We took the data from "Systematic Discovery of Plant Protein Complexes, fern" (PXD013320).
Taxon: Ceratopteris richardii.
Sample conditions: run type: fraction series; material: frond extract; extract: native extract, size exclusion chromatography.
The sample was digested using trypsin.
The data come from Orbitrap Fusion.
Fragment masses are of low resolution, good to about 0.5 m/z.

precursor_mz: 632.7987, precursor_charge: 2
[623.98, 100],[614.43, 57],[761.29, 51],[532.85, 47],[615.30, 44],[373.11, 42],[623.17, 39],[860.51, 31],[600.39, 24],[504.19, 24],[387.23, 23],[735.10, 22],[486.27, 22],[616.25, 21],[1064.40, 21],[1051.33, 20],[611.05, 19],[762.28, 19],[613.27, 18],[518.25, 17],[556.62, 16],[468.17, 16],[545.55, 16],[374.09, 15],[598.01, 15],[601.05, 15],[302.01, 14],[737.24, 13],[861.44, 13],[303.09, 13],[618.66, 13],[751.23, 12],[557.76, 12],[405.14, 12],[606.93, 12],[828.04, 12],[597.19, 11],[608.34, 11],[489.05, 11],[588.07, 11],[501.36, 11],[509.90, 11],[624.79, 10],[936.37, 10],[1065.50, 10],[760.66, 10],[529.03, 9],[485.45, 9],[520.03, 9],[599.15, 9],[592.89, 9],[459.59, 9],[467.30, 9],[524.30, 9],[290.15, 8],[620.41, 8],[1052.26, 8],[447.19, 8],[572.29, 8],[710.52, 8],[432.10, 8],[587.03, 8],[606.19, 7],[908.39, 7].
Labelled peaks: 290.15 (y2 +DR), 761.29 (y6), 1064.40 (y9 +GFV), 532.85 (y9^2), 486.27 (b5-H2O), 614.43 (b6-H2O), 387.23 (b4-H2O or y3-H2O), 405.14 (y3 or b4), 504.19 (b5 or y8^2), 860.51 (y7 or b8), 623.98 (parent-H2O^2), 762.28 (y6 iso1), 1065.50 (y9 iso1)
Proposed peptides:
1. SLGFVQNNDDR	very likely, 95%
Modified residues: none
Chemical formula: C52H81N17O20
Calculated monoisotopic mass: 1263.5844 Da
Error: -1.2 ppm
Explained intensity: 37%
Bonds covered: 3 of 10
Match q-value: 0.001
Measured neutral mass: 1263.583 Da
Order not fixed by the main ion series: S1-L2, G3-V5, Q6-D9, D10-R11